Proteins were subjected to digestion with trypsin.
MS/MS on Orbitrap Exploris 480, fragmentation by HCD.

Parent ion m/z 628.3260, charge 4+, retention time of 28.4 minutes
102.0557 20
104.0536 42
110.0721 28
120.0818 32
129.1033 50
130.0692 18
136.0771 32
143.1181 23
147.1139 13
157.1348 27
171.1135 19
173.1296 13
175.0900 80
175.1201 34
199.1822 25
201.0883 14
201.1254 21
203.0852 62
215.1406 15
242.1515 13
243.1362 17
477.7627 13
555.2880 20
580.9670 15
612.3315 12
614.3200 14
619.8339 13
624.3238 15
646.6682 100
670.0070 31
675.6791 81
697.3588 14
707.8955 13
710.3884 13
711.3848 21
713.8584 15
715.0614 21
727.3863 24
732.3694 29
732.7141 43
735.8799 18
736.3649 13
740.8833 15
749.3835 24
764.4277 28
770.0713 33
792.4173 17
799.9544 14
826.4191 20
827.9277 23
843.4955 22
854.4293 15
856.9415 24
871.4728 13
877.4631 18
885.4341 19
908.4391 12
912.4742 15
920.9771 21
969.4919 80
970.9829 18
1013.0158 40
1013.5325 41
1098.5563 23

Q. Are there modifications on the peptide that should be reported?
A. Nope.

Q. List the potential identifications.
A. MALGLSPQEAMKEVAKDYGTSKR - 0.99

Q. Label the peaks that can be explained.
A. {"175.1201": "y1", "711.3848": "y6", "826.4191": "y7", "477.7627": "y8²⁺", "792.4173": "y14²⁺", "856.9415": "y15²⁺", "920.9771": "y16²⁺", "614.3200": "y16³⁺", "969.4919": "y17²⁺", "646.6682": "y17³⁺", "1013.0158": "y18²⁺", "675.6791": "y18³⁺", "732.3694": "y20³⁺", "770.0713": "y21³⁺", "203.0852": "b2", "912.4742": "y16-NH3²⁺", "555.2880": "b6-H2O", "175.0900": "a2", "143.1181": "internal LG-CO", "171.1135": "internal LG", "173.1296": "internal LS-CO", "201.0883": "internal EA", "201.1254": "internal LS", "242.1515": "internal ALG", "102.0557": "imm(E)", "104.0536": "imm(M)", "136.0771": "imm(Y)"}

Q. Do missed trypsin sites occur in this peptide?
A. Yes, 3; the enzyme did not cut after K12, K16 and K22.